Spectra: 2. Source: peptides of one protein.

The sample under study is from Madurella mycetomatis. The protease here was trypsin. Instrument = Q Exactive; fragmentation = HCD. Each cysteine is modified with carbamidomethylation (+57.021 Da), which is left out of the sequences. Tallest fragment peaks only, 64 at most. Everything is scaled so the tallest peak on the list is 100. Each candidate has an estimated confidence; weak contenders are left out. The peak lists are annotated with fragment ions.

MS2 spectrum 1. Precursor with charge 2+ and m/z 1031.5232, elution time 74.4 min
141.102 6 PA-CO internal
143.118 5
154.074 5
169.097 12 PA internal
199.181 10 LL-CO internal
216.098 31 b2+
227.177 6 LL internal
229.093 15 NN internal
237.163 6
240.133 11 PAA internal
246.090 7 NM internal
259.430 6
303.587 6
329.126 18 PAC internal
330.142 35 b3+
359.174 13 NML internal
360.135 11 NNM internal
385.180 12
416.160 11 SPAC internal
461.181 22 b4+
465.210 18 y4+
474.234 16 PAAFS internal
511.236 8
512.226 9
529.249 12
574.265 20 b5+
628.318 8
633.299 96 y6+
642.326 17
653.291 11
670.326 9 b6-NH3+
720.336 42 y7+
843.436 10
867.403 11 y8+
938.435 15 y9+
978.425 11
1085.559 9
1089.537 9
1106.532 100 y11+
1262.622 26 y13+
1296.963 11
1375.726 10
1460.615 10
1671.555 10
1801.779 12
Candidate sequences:
#1 TNNMLLIGVPAAFSPACSAK (99%)

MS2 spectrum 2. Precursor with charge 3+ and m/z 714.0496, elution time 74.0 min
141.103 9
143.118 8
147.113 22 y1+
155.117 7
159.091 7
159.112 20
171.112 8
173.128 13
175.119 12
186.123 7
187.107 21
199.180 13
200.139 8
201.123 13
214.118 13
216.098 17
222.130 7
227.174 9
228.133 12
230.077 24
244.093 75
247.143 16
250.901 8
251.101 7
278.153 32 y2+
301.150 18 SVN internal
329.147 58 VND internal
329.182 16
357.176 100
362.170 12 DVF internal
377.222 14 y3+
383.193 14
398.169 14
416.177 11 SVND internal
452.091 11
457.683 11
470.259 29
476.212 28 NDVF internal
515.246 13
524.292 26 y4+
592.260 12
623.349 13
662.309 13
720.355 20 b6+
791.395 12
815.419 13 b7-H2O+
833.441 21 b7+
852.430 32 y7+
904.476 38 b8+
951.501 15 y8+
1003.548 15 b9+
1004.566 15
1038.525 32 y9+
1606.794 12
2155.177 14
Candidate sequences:
#1 IKEFDSIAVVSVNDVFVMK (99%)

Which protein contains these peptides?
Peroxiredoxin-5, mitochondrial (MMYC01_201340, A0A175WFD1).

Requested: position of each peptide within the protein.
TNNMLLIGVPAAFSPACSAK (68-87), IKEFDSIAVVSVNDVFVMK (98-116).

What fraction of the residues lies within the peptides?
They cover 39 of 195 residues (20%).